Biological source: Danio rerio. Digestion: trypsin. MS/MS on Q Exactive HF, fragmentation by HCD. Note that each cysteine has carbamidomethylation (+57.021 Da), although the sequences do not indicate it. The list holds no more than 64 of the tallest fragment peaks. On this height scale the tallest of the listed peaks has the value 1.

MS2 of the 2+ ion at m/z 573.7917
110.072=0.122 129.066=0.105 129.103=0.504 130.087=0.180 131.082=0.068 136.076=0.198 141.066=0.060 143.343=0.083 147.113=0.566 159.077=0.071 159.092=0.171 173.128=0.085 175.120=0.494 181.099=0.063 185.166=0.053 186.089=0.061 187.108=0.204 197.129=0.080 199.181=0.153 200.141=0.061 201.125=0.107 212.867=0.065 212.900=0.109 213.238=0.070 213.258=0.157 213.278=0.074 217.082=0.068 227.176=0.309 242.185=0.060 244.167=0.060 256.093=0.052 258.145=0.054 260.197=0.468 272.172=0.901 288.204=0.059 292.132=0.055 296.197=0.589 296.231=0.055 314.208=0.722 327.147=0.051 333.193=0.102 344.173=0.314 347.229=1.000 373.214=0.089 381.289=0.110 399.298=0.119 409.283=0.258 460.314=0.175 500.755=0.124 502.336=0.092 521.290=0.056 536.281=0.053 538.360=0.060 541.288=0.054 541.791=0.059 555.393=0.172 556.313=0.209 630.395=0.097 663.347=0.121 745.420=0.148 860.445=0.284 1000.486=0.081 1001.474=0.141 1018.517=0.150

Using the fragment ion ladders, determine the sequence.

The precursor sits at m/z 573.7917 with charge 2+, so the neutral mass is 1145.569 Da.

We read the y series from the C-terminus, starting from water plus a proton (19.018):
y1 175.120: +156.102 = R
y2 288.204: +113.084 = L/I
y4 502.336: +214.132 = a gap, perhaps L/I + T
y5 630.395: +128.059 = Q
y6 745.420: +115.025 = D
y7 860.445: +115.025 = D
y9 1018.517: +158.072 = a gap, perhaps A + S, or G + T
End of the y ladder to MH+: 128.06 = a gap, perhaps Q, or A + G

The b-ion series, read from the N-terminus, with a start of 1.007 (one proton):
b? 129.066: +128.059 = a gap, perhaps Q, or A + G
b? 186.089: +57.023 = G

From b 186.089, y 860.445 and the neutral mass: 101.05 = T

These steps get as far as <gap 128.059>GTDDQ<gap 214.132>LR, leaving the gaps open. Any L could be I.

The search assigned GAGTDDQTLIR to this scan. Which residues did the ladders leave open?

Gap 128.059 -> GA (128.059)
Gap 214.132 -> TL (214.132)
The peptide's calculated mass is 1145.568 Da.

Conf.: 0.99
Fragment annotation: 175.120: y1, 860.445: y7, 1018.517: y9, 745.420: y6, 500.755: y9-H2O++, 129.066: b2, 630.395: y5, 502.336: y4, 373.214: y6++, 186.089: b3, 288.204: y2, 536.281: y10-H2O++